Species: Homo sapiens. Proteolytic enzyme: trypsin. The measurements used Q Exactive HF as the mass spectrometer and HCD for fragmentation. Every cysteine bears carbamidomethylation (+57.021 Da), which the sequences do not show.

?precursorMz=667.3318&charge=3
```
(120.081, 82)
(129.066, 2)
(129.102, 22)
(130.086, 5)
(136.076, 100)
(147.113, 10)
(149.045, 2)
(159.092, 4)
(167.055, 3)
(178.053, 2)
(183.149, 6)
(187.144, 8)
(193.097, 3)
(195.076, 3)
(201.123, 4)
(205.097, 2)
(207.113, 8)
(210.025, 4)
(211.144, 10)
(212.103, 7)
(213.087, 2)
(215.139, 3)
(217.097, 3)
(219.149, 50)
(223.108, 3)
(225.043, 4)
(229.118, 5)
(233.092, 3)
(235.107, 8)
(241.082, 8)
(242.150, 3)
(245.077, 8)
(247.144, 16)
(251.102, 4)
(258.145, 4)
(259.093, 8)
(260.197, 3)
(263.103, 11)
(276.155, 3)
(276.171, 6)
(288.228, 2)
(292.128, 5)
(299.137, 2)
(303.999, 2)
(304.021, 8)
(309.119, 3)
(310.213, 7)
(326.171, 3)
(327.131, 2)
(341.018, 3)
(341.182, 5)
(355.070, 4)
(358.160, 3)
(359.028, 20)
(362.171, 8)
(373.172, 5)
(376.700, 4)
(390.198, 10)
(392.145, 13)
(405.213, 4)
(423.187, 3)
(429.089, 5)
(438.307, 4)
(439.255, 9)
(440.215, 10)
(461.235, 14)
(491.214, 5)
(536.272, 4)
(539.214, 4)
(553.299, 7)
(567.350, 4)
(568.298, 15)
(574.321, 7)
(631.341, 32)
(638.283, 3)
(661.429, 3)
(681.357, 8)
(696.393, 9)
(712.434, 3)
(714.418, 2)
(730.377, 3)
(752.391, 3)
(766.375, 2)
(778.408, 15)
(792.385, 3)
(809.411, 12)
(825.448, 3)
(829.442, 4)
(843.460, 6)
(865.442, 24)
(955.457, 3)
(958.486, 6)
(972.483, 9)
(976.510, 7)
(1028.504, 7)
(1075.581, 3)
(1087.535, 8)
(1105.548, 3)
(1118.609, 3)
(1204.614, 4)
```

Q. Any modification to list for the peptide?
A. No.

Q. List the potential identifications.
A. {"NPDLIQAGYYSFGLANEK": "very high, 99%"}

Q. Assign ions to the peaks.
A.
- 147.11: y1
- 276.16: y2
- 390.20: y3
- 461.24: y4
- 574.32: y5
- 631.34: y6
- 778.41: y7
- 865.44: y8
- 1028.50: y9
- 212.10: b2
- 327.13: b3
- 440.22: b4
- 553.30: b5
- 681.36: b6
- 752.39: b7
- 809.41: b8
- 972.48: b9
- 129.10: y1-H2O
- 130.09: y1-NH3
- 258.15: y2-H2O
- 373.17: y3-NH3
- 195.08: b2-NH3
- 309.12: b3-H2O
- 423.19: b4-NH3
- 536.27: b5-NH3
- 792.39: b8-NH3
- 955.46: b9-NH3
- 299.14: a3
- 129.07: int AG
- 201.12: int DL-CO
- 205.10: int FG
- 207.11: int SF-CO
- 213.09: int PD
- 217.10: int SF-H2O
- 223.11: int YS-CO
- 229.12: int DL
- 233.09: int YS-H2O
- 235.11: int SF
- 242.15: int IQ
- 251.10: int YS
- 292.13: int AGY
- 326.17: int PDL
- 405.21: int SFGL
- 439.26: int PDLI
- 120.08: imm(F)
- 136.08: imm(Y)

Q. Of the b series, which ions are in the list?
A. b2, b3, b4, b5, b6, b7, b8 and b9.

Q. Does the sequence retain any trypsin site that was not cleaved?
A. Missed sites: 0.